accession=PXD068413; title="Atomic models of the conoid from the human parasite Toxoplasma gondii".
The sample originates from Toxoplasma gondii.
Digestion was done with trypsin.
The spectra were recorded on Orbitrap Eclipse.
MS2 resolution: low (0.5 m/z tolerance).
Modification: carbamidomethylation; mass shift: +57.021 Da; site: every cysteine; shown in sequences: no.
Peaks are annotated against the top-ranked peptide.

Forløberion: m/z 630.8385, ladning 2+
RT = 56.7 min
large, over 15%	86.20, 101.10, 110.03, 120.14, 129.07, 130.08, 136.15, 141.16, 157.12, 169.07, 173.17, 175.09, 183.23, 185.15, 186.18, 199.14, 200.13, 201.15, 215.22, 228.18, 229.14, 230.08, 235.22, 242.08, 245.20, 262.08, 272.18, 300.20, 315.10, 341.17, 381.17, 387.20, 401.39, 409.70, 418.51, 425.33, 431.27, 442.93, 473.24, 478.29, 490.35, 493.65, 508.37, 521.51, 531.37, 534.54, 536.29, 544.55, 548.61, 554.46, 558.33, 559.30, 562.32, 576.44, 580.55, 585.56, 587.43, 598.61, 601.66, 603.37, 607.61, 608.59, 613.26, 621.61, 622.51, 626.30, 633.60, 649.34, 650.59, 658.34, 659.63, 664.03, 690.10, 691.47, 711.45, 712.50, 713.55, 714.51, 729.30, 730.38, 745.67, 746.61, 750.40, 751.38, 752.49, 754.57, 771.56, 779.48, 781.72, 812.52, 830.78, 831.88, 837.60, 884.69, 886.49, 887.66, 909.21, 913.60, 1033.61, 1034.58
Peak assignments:
y1 +R 175.09
y3 +QQ 431.27
y4 +Q 559.30
y5 +V 658.34
y6 +L 771.56
y7 +D 886.49
y8 +F 1033.61
b2 +IN 228.18
b5 +FDL 603.37
y1-18 157.12
b4-17 473.24
b7-18 812.52
immonium F 120.14
y7 M+1 887.66
y8 M+1 1034.58
Possible identities:
* INFDLVQQQR - tentative, 50%
* INFDIVQQQR - tentative, 50%
Precursor neutral mass: 1259.662 Da